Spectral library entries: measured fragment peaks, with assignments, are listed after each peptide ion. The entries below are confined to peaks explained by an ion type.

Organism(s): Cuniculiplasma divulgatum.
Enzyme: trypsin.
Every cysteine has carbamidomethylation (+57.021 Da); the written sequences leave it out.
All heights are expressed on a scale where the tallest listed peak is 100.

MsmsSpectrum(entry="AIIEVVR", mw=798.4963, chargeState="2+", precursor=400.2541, msms=[(257.157,4,"y2-NH3"),(308.190,4,"y5++"),(373.254,15,"y3"),(502.299,39,"y4"),(615.384,100,"y5")])
How sure: highly likely

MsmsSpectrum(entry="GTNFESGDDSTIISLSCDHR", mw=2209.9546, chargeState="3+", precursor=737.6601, msms=[(255.107,1,"b3-H2O"),(273.118,2,"b3"),(312.176,3,"y2"),(420.187,2,"b4"),(549.231,2,"b5"),(674.268,3,"y5"),(787.351,1,"y6"),(874.388,12,"y7"),(887.390,1,"y16-H2O++"),(987.473,8,"y8"),(1100.556,1,"y9"),(1575.712,4,"y14"),(1662.746,17,"y15"),(1791.790,12,"y16"),(1938.869,5,"y17"),(2210.965,100,"p")])
How sure: almost certain